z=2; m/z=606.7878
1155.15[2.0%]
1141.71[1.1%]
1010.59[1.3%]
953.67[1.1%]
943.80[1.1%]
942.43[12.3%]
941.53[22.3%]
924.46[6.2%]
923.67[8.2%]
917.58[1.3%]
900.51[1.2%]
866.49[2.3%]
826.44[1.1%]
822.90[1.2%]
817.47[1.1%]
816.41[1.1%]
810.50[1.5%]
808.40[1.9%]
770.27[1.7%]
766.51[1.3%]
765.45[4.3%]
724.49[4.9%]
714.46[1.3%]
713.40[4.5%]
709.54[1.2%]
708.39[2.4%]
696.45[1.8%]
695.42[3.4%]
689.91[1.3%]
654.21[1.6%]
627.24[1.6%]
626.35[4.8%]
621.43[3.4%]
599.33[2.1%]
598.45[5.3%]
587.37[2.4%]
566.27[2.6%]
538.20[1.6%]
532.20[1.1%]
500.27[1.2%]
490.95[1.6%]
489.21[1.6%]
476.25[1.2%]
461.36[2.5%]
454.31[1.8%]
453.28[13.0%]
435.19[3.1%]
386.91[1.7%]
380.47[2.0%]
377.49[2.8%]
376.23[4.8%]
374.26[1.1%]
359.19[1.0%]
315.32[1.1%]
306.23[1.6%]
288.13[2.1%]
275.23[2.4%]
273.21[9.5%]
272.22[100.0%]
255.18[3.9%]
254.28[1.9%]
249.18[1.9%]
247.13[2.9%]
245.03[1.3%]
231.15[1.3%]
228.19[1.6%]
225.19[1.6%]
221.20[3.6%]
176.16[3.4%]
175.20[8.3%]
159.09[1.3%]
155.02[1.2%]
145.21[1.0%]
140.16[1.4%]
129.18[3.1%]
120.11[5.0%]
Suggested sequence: MDELHSLDPR
P(correct): 0.99
Formula: C50H81N15O18S
Cleavages seen: 7 of 9
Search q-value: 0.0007
From protein: Serine/threonine-protein kinase tousled-like 1 (TLK1, Q9UKI8)
Protein's organism: Homo sapiens
Residues the ladder does not order: M1-D2, L7-D8
Marked peaks: 175.20 y1, 272.22 y2, 587.37 y5, 724.49 y6, 247.13 b2, 376.23 b3, 626.35 b5, 713.40 b6, 941.53 b8, 255.18 y2-NH3, 695.42 b6-H2O, 923.67 b8-H2O, 461.36 a4, 627.24 b5 isotope, 696.45 b6-H2O isotope, 714.46 b6 isotope, 942.43 b8 isotope

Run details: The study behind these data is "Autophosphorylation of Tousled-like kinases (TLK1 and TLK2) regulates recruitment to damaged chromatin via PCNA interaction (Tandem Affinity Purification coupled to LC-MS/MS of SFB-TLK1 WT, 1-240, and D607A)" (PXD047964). The sample was obtained from Homo sapiens. Sample conditions: strain: HEK293T; material: cells; treatment: tandem affinity purification with SFB-TLK1 bait; extract: streptavidin and S-protein affinity purified complexes. Protein digestion was performed with trypsin. For these measurements the instrument was Orbitrap Fusion Lumos. Fragments were measured at unit resolution, so match them within 0.5 m/z.